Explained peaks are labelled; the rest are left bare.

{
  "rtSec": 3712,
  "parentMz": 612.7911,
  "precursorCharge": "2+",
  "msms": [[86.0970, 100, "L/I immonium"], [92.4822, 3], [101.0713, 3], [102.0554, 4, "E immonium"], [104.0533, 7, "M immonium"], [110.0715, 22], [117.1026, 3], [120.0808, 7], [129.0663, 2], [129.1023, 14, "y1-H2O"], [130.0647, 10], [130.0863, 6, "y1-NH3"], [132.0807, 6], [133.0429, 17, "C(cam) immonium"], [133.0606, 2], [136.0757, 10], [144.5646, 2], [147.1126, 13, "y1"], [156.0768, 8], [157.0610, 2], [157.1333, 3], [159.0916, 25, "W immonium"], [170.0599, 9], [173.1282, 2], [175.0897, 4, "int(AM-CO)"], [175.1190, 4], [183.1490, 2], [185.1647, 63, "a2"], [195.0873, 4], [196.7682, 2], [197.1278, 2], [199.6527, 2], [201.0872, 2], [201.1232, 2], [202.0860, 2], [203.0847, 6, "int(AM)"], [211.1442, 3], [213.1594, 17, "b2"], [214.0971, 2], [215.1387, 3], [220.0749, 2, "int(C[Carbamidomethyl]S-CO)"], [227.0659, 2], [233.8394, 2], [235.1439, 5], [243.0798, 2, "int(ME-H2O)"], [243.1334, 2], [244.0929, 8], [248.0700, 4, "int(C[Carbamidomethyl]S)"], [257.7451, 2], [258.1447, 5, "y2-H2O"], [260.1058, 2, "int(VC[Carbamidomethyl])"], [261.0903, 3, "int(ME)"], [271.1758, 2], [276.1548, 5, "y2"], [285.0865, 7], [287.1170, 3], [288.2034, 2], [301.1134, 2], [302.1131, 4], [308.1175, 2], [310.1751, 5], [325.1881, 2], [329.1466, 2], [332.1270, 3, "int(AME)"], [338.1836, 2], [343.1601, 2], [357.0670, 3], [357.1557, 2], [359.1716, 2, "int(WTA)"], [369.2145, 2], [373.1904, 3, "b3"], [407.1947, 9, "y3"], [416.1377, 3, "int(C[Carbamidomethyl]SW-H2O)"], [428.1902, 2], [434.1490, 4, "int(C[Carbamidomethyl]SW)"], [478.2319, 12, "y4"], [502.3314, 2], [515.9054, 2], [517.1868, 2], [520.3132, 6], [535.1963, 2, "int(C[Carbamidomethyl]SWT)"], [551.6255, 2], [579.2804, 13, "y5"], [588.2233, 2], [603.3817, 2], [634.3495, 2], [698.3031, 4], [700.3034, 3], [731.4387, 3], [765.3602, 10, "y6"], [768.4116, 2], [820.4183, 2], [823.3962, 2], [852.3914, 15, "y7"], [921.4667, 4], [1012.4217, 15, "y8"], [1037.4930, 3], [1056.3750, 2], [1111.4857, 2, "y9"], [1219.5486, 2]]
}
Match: IVC[Carbamidomethyl]SWTAMEK
Probability correct: 99%
Chemical formula: C53H85N13O16S2 | Precursor error: -0.2 ppm | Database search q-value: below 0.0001 | Source protein: Phytanoyl-CoA dioxygenase, peroxisomal (phyh, A0A8P4K2P9) | Precursor neutral mass: 1223.568 Da

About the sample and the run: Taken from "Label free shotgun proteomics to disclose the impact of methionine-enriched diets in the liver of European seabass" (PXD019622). Source organism: Dicentrarchus labrax. Conditions of this sample: material: liver; time: 85 days of feeding. For digestion, trypsin was used. Run on Q Exactive.